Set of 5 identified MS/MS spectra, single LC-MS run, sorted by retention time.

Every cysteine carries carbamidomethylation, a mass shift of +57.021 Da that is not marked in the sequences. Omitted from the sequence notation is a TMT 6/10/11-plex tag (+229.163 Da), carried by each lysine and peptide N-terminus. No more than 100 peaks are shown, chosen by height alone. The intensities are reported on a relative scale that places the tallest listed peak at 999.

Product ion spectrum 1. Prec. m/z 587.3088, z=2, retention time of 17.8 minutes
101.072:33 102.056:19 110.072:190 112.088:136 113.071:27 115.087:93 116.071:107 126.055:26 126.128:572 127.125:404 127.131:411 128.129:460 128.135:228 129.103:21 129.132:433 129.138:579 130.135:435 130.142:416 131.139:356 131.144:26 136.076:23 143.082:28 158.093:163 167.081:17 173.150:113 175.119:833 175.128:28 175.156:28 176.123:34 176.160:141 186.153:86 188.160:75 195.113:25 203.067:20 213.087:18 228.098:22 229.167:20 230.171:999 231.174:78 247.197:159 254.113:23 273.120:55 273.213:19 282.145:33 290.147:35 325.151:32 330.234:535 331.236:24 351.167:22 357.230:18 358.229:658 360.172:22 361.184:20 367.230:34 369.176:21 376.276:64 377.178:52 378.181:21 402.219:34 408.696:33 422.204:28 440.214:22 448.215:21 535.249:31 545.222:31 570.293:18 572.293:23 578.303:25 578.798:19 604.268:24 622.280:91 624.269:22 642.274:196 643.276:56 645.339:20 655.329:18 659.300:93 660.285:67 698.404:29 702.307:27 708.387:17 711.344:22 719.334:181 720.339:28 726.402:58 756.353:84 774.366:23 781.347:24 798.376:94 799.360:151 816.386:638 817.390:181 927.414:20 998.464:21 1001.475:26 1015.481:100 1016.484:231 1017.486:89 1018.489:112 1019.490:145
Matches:
  QPPSSASDR	near certain
Modified residues: only the fixed ones
Order taken from the database: none
Fragment ions: 101.072 (immonium Q) | 112.088 (immonium R-NH3) | 126.128 (reporter ion) | 127.125 (reporter ion) | 127.131 (reporter ion) | 128.129 (reporter ion) | 128.135 (reporter ion) | 129.132 (reporter ion) | 129.138 (reporter ion) | 130.135 (reporter ion) | 130.142 (reporter ion) | 131.139 (reporter ion) | 131.144 (reporter ion) | 158.093 (y1-NH3) | 175.119 (y1) | 176.123 (y1 iso1) | 195.113 (int(PP)) | 203.067 (int(SD)) | 230.171 (tag ion) | 231.174 (tag ion iso1) | 273.120 (y2-NH3) | 282.145 (int(PPS)) | 290.147 (y2) | 330.234 (a1) | 331.236 (a1 iso1) | 351.167 (y7-H2O++) | 358.229 (b1) | 360.172 (y7++) | 369.176 (int(PPSS)) | 377.178 (y3) | 378.181 (y3 iso1) | 408.696 (y8++) | 440.214 (int(PPSSA)) | 448.215 (y4) | 535.249 (y5) | 545.222 (int(PSSASD)) | 578.303 (precursor-H2O++) | 604.268 (y6-H2O) | 622.280 (y6) | 698.404 (a5) | 702.307 (y7-NH3) | 708.387 (b5-H2O) | 719.334 (y7) | 720.339 (y7 iso1) | 726.402 (b5) | 798.376 (y8-H2O) | 799.360 (y8-NH3) | 816.386 (y8) | 817.390 (y8 iso1)

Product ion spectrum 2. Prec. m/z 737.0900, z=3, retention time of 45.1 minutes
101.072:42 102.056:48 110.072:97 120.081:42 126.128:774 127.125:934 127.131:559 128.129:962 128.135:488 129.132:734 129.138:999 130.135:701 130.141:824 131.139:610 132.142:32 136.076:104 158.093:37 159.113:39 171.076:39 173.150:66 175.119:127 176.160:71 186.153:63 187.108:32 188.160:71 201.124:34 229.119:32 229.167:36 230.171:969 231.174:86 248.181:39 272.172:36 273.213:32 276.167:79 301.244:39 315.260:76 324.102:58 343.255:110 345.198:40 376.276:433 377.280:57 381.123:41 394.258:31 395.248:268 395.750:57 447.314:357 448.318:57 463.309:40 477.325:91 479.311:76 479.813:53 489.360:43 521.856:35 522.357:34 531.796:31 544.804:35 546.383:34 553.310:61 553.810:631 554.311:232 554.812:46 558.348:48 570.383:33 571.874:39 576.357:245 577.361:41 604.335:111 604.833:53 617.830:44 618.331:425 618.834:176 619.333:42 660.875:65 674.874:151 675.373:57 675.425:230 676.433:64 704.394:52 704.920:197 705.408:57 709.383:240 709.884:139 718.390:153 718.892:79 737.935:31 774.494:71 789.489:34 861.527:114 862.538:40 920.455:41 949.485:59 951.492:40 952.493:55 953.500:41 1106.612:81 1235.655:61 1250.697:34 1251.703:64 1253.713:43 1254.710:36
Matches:
  SKDTTDELSVVEAK	near certain
Modified residues: only the fixed ones
Order taken from the database: S1-D3, T4-D6
Fragment ions: 102.056 (immonium E) | 126.128 (reporter ion) | 127.125 (reporter ion) | 127.131 (reporter ion) | 128.129 (reporter ion) | 128.135 (reporter ion) | 129.132 (reporter ion) | 129.138 (reporter ion) | 130.135 (reporter ion) | 130.141 (reporter ion) | 131.139 (reporter ion) | 132.142 (reporter ion iso1) | 159.113 (int(SV-CO)) | 187.108 (int(SV)) | 201.124 (int(LS)) | 229.119 (int(VE)) | 230.171 (tag ion) | 231.174 (tag ion iso1) | 376.276 (y1) | 377.280 (y1 iso1) | 395.248 (b3++) | 395.750 (b3++ iso1) | 447.314 (y2) | 448.318 (y2 iso1) | 544.804 (b6-H2O++) | 553.810 (b6++) | 554.311 (b6++ iso1) | 554.812 (b6++ iso2) | 558.348 (y3-H2O) | 576.357 (y3) | 577.361 (y3 iso1) | 618.331 (b7++) | 618.834 (b7++ iso1) | 619.333 (b7++ iso2) | 674.874 (b8++) | 675.373 (b8++ iso1) | 675.425 (y4) | 676.433 (y4 iso1) | 709.383 (b9-H2O++) | 709.884 (b9-H2O++ iso1) | 718.390 (b9++) | 718.892 (b9++ iso1) | 774.494 (y5) | 789.489 (b3) | 861.527 (y6) | 862.538 (y6 iso1) | 1106.612 (b6) | 1235.655 (b7)

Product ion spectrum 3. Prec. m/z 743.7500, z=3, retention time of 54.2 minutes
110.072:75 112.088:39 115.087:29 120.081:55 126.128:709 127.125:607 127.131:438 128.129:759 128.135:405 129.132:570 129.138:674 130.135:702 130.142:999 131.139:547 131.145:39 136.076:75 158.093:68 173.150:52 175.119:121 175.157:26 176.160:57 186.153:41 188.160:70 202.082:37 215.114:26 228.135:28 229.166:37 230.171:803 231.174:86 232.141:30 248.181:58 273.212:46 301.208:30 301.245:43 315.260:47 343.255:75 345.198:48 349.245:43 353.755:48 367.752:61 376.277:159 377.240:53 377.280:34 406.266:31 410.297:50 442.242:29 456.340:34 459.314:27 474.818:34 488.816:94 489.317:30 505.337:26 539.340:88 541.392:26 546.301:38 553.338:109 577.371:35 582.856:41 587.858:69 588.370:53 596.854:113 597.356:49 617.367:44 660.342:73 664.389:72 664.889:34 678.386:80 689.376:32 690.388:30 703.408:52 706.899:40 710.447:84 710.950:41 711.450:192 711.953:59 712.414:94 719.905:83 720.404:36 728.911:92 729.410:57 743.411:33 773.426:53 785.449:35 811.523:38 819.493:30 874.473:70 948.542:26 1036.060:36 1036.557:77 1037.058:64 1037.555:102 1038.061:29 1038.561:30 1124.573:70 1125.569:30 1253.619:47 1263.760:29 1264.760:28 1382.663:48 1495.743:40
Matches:
  FKIEESYTLNSNLGR	near certain
Modified residues: only the fixed ones
Order taken from the database: S11-L13
Fragment ions: 112.088 (immonium R-NH3) | 120.081 (immonium F) | 126.128 (reporter ion) | 127.125 (reporter ion) | 127.131 (reporter ion) | 128.129 (reporter ion) | 128.135 (reporter ion) | 129.132 (reporter ion) | 129.138 (reporter ion) | 130.135 (reporter ion) | 130.142 (reporter ion) | 131.139 (reporter ion) | 131.145 (reporter ion) | 136.076 (immonium Y) | 158.093 (y1-NH3) | 175.119 (y1) | 215.114 (y2-NH3) | 230.171 (tag ion) | 231.174 (tag ion iso1) | 232.141 (y2) | 349.245 (a1) | 367.752 (b2++) | 377.240 (b1) | 442.242 (y4-NH3) | 488.816 (b4++) | 489.317 (b4++ iso1) | 546.301 (y5) | 553.338 (b5++) | 596.854 (b6++) | 597.356 (b6++ iso1) | 660.342 (y6) | 678.386 (b7++) | 719.905 (b8-H2O++) | 720.404 (b8-H2O++ iso1) | 728.911 (b8++) | 729.410 (b8++ iso1) | 773.426 (y7) | 785.449 (b9++) | 874.473 (y8) | 1124.573 (y10) | 1125.569 (y10 iso1) | 1253.619 (y11) | 1382.663 (y12) | 1495.743 (y13)

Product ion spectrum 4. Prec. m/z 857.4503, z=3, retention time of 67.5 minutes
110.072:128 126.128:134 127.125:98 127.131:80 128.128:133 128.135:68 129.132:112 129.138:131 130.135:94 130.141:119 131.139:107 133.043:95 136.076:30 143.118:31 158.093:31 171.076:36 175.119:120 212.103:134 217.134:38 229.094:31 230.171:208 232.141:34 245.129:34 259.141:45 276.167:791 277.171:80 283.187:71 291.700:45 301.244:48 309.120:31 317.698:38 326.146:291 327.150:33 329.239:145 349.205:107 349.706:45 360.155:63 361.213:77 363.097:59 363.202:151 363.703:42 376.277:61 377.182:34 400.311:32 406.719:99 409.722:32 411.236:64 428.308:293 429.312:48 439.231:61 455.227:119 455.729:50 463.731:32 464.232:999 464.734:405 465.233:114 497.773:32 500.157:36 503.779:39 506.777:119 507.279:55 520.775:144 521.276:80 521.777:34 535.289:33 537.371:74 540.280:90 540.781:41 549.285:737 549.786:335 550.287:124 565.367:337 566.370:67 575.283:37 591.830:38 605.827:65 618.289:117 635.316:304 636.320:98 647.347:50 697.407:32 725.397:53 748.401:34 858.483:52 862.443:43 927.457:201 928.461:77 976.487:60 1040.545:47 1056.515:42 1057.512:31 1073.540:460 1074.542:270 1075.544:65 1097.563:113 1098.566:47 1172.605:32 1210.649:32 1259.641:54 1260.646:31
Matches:
  VVHCSDLGLTSVPNNIPFDTR	near certain
Modified residues: only the fixed ones
Order taken from the database: P17-D19
Fragment ions: 110.072 (immonium H) | 126.128 (reporter ion) | 127.125 (reporter ion) | 127.131 (reporter ion) | 128.128 (reporter ion) | 128.135 (reporter ion) | 129.132 (reporter ion) | 129.138 (reporter ion) | 130.135 (reporter ion) | 130.141 (reporter ion) | 131.139 (reporter ion) | 133.043 (immonium C(cam)) | 158.093 (y1-NH3) | 175.119 (y1) | 212.103 (int(PN)) | 217.134 (int(PF-CO)) | 229.094 (int(NN)) | 230.171 (tag ion) | 245.129 (int(PF)) | 259.141 (y2-NH3) | 276.167 (y2) | 277.171 (y2 iso1) | 283.187 (b3++) | 301.244 (a1) | 326.146 (int(PNN)) | 327.150 (int(PNN) iso1) | 329.239 (b1) | 360.155 (int(PFD)) | 363.097 (int(CSD)) | 363.202 (b4++) | 363.703 (b4++ iso1) | 400.311 (a2) | 406.719 (b5++) | 428.308 (b2) | 429.312 (b2 iso1) | 439.231 (int(PNNI)) | 455.227 (b6-H2O++) | 455.729 (b6-H2O++ iso1) | 464.232 (b6++) | 464.734 (b6++ iso1) | 465.233 (b6++ iso2) | 500.157 (int(HCSD)) | 520.775 (b7++) | 521.276 (b7++ iso1) | 521.777 (b7++ iso2) | 537.371 (a3) | 540.280 (b8-H2O++) | 540.781 (b8-H2O++ iso1) | 549.285 (b8++) | 549.786 (b8++ iso1) | 550.287 (b8++ iso2) | 565.367 (b3) | 566.370 (b3 iso1) | 605.827 (b9++) | 618.289 (y5-NH3) | 635.316 (y5) | 636.320 (y5 iso1) | 647.347 (b10-H2O++) | 697.407 (a4) | 725.397 (b4) | 748.401 (y6) | 862.443 (y7) | 927.457 (b6) | 928.461 (b6 iso1) | 976.487 (y8) | 1040.545 (b7) | 1056.515 (y9-NH3) | 1057.512 (y9-NH3 iso1) | 1073.540 (y9) | 1074.542 (y9 iso1) | 1075.544 (y9 iso2) | 1097.563 (b8) | 1098.566 (b8 iso1) | 1172.605 (y10) | 1210.649 (b9) | 1259.641 (y11) | 1260.646 (y11 iso1)

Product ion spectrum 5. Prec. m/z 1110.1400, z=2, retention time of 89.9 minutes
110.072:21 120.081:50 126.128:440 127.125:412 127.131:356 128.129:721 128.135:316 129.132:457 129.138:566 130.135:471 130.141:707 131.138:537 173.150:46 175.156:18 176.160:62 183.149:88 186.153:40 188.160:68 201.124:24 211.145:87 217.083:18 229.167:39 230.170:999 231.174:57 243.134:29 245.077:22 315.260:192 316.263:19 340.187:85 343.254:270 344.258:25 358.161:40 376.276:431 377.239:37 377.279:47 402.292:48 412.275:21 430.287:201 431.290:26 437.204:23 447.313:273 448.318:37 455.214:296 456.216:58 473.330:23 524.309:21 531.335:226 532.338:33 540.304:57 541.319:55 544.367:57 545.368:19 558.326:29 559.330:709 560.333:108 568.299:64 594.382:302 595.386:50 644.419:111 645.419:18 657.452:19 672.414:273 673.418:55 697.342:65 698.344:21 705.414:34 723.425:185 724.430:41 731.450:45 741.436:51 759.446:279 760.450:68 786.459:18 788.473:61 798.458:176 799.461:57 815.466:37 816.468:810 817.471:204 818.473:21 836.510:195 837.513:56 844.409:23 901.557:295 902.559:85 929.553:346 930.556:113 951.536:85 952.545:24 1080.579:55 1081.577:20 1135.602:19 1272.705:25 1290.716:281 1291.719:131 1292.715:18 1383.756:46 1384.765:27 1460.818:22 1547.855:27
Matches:
  LSEISGIPLEDIEFAK	near certain
Modified residues: only the fixed ones
Order taken from the database: P8-L9
Fragment ions: 120.081 (immonium F) | 126.128 (reporter ion) | 127.125 (reporter ion) | 127.131 (reporter ion) | 128.129 (reporter ion) | 128.135 (reporter ion) | 129.132 (reporter ion) | 129.138 (reporter ion) | 130.135 (reporter ion) | 130.141 (reporter ion) | 131.138 (reporter ion) | 183.149 (int(IP-CO)) | 201.124 (int(IS)) | 211.145 (int(IP)) | 217.083 (int(SE)) | 230.170 (tag ion) | 231.174 (tag ion iso1) | 243.134 (int(EI)) | 245.077 (int(ED)) | 315.260 (a1) | 316.263 (a1 iso1) | 340.187 (int(PLE)) | 343.254 (b1) | 344.258 (b1 iso1) | 358.161 (int(LED)) | 376.276 (y1) | 377.279 (y1 iso1) | 402.292 (a2) | 412.275 (b2-H2O) | 430.287 (b2) | 431.290 (b2 iso1) | 447.313 (y2) | 448.318 (y2 iso1) | 455.214 (int(PLED)) | 456.216 (int(PLED) iso1) | 531.335 (a3) | 532.338 (a3 iso1) | 541.319 (b3-H2O) | 559.330 (b3) | 560.333 (b3 iso1) | 568.299 (int(PLEDI)) | 594.382 (y3) | 595.386 (y3 iso1) | 644.419 (a4) | 645.419 (a4 iso1) | 672.414 (b4) | 673.418 (b4 iso1) | 697.342 (int(PLEDIE)) | 698.344 (int(PLEDIE) iso1) | 705.414 (y4-H2O) | 723.425 (y4) | 724.430 (y4 iso1) | 731.450 (a5) | 741.436 (b5-H2O) | 759.446 (b5) | 760.450 (b5 iso1) | 788.473 (a6) | 798.458 (b6-H2O) | 799.461 (b6-H2O iso1) | 816.468 (b6) | 817.471 (b6 iso1) | 818.473 (b6 iso2) | 836.510 (y5) | 837.513 (y5 iso1) | 901.557 (a7) | 902.559 (a7 iso1) | 929.553 (b7) | 930.556 (b7 iso1) | 951.536 (y6) | 952.545 (y6 iso1) | 1080.579 (y7) | 1081.577 (y7 iso1) | 1272.705 (y9-H2O) | 1290.716 (y9) | 1291.719 (y9 iso1) | 1292.715 (y9 iso2) | 1383.756 (b11) | 1384.765 (b11 iso1) | 1460.818 (y11) | 1547.855 (y12)

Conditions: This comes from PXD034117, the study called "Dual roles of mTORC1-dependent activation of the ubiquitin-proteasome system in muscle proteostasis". Organism of origin: Mus musculus. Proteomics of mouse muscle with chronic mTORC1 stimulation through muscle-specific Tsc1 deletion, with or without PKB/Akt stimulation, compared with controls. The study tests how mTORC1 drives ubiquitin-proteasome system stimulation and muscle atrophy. Digest: trypsin. The peptides were measured on Q Exactive HF.